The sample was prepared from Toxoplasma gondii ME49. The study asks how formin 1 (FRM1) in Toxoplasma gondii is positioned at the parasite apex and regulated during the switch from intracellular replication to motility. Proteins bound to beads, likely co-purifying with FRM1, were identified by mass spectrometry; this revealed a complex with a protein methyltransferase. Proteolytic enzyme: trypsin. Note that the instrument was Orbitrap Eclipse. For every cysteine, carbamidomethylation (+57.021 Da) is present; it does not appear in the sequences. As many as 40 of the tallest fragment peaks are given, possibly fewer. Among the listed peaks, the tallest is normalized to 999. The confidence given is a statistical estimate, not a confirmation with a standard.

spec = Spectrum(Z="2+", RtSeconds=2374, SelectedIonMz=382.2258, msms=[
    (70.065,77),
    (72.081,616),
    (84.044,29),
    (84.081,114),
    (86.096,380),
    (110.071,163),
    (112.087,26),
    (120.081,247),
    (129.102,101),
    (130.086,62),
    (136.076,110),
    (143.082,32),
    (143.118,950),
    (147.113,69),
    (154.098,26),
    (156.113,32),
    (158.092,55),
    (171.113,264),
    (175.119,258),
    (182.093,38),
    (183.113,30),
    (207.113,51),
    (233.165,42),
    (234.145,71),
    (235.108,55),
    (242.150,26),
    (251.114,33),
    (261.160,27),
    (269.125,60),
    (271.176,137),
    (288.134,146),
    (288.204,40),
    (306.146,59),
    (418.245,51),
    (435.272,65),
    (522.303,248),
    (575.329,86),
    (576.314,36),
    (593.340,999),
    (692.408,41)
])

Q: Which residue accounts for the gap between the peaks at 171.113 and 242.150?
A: For a gap of 71.037, the match is alanine (A), with residue mass 71.037.

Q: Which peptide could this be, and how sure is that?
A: AVASFLR (prob. 0.99)

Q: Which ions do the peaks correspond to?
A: 593.340 -> y5, 143.118 -> a2, 72.081 -> V immonium, 86.096 -> L/I immonium, 171.113 -> b2, 175.119 -> y1, 522.303 -> y4, 120.081 -> F immonium, 288.134 -> internal ASF-H2O, 271.176 -> y2-NH3, 575.329 -> y5-H2O, 435.272 -> y3, 306.146 -> internal ASF, 158.092 -> y1-NH3, 235.108 -> internal SF, 207.113 -> internal SF-CO, 418.245 -> y3-NH3, 233.165 -> internal FL-CO, 692.408 -> y6, 288.204 -> y2, 576.314 -> y5-NH3, 261.160 -> internal FL, 112.087 -> R-NH3 immonium, 242.150 -> b3

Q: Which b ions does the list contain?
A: b2 and b3.

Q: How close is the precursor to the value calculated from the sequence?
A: Taking 382.2267 as the calculated m/z, the error equals -2.3 ppm.

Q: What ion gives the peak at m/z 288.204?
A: Peak m/z 288.204 -> y2: the last 2 residues (LR), charge 1+.